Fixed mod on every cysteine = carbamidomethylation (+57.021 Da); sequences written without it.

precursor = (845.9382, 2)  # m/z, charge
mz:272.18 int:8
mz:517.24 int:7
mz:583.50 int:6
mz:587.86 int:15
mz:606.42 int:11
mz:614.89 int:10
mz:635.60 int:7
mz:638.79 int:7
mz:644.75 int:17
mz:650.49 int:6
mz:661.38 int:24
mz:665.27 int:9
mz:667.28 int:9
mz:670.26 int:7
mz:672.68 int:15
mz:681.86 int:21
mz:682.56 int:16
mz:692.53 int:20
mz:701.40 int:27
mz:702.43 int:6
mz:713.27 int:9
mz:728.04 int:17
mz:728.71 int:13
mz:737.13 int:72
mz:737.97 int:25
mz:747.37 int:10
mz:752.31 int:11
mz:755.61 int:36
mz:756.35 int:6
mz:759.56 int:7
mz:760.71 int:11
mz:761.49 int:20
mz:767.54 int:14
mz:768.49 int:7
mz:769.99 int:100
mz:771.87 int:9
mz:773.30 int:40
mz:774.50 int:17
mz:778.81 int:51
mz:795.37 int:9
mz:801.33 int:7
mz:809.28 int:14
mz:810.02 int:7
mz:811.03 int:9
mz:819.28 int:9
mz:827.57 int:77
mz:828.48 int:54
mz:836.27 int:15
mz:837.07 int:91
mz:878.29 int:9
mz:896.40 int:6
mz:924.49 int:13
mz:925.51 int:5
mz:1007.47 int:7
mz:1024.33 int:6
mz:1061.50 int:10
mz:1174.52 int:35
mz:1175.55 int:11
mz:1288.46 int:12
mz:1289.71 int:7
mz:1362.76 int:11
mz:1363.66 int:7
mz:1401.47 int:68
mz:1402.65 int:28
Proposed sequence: TVQGSGHQEHINIHK[Label:13C(6)]
Posterior probability: 99%
Mods: a heavy SILAC label on K15 | Precursor mass error: -1.4 ppm | Explained intensity: 47% | Bond coverage: 9 of 14 | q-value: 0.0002 | Protein: Src substrate cortactin (Cttn, Q60598) | Protein positions: 43-57 | Species: Mus musculus | Precursor neutral mass: 1689.862 Da | Order taken from the database: T1-Q3, G4-H7
Peak identities: 517.24 = y4, 767.54 = y6, 1362.76 = y12, 681.86 = y12 2+, 667.28 = b7, 795.37 = b8, 924.49 = b9, 1061.50 = b10, 1174.52 = b11, 587.86 = b11 2+, 1288.46 = b12, 1401.47 = b13, 701.40 = b13 2+, 769.99 = b14 2+, 272.18 = y2-H2O, 1007.47 = y8-NH3, 737.13 = y13-H2O 2+, 650.49 = b7-NH3, 837.07 = precursor-H2O 2+, 768.49 = y6 iso1, 925.51 = b9 iso1, 1175.55 = b11 iso1, 1363.66 = y12 iso1, 1402.65 = b13 iso1

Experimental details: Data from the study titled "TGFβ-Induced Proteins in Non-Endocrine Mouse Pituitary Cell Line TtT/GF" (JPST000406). organism=Mus musculus. Experimental condition: strain: TtT/GF; material: cultured cells; silac mix: vehicle (light) and TGFβ (heavy); fraction: fraction 16. Cleaved with trypsin. Acquired on LTQ Orbitrap. Expect fragment mass errors of up to 0.5 m/z.